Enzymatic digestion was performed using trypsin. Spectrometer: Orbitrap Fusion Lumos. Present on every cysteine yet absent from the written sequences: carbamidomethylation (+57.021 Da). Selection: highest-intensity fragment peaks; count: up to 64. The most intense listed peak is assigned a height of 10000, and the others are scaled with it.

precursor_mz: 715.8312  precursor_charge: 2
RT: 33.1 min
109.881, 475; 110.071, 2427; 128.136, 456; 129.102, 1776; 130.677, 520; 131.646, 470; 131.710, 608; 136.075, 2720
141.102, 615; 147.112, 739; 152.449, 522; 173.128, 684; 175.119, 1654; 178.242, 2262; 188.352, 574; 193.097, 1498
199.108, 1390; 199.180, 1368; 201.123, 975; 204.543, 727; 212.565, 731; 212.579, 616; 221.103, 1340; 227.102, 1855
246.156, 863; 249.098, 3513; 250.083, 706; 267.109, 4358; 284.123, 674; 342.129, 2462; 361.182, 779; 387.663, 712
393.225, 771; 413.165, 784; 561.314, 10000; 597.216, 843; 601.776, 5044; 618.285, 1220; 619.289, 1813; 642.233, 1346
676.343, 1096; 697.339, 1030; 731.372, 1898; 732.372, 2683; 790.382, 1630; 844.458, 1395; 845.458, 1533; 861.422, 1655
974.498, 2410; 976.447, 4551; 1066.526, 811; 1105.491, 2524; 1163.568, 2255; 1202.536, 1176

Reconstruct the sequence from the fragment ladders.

The precursor sits at m/z 715.8312 with charge 2+, so the neutral mass is 1429.648 Da.

Starting from water plus a proton (19.018), the y series reads from the C-terminus:
y1 175.119: +156.101 = R
y2 246.156: +71.037 = A
y3 393.225: +147.069 = F
y5 561.314: +168.089 = a gap that could be A + P
y6 676.343: +115.029 = D
y7 790.382: +114.039 = N
y8 861.422: +71.040 = A
y9 976.447: +115.025 = D
y10 1105.491: +129.044 = E
y11 1202.536: +97.045 = P
Last y ion to MH+: 228.12 = a gap that could be D + L/I, or E + V

Combined: {228.12}PEDAND{168.089}FAR. These steps give only the mass of each gap.

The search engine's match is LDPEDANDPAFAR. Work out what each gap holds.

LD weighs 228.111, for the gap of 228.12.
PA weighs 168.090, for the gap of 168.089.
The whole peptide comes to 1429.647 Da, against 1429.648 measured.

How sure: 0.99
Labelled peaks: 175.12 [y1+], 246.16 [y2+], 393.23 [y3+], 561.31 [y5+], 676.34 [y6+], 790.38 [y7+], 861.42 [y8+], 976.45 [y9+], 1105.49 [y10+], 1202.54 [y11+], 601.78 [y11++], 201.12 [a2+], 284.12 [int(DPA)], 342.13 [int(DPE)], 413.17 [int(PEDA)], 642.23 [int(PEDAND)]